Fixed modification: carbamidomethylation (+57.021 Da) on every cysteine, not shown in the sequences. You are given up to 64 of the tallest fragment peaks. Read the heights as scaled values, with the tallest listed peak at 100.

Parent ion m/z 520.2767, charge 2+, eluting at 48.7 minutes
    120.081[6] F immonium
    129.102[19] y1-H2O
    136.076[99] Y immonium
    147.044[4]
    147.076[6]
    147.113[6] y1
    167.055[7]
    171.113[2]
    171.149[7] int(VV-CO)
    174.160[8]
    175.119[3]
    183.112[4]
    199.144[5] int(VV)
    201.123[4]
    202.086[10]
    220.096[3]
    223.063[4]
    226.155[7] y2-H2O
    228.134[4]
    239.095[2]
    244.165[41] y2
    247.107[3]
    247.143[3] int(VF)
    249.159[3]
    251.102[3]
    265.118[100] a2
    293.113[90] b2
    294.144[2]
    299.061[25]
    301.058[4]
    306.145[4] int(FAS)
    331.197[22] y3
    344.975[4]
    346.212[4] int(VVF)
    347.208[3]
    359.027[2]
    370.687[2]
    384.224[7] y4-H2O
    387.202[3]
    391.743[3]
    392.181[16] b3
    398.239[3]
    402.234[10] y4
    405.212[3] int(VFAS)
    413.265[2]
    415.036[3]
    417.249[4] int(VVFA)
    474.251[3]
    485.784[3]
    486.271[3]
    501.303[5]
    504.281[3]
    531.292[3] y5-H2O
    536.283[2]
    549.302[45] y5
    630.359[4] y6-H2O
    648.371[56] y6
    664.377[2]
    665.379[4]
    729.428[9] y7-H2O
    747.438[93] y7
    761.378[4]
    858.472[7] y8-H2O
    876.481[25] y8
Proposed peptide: YEVVFASPK (near certain)
Modified residues: none
Chemical formula: C50H74N10O14
Share of listed intensity explained: 82%
Bond coverage: 8 of 8
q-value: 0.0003
Taxon: Candida albicans

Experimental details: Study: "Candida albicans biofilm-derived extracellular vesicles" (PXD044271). The specimen is from Candida albicans. Experimental condition: strain: SC5314; material: biofilm-derived extracellular vesicles; medium: RPMI 1640 with HEPES; time: 48 h biofilm growth. The protein sample was treated with trypsin for digestion. Spectra were acquired on Q Exactive HF.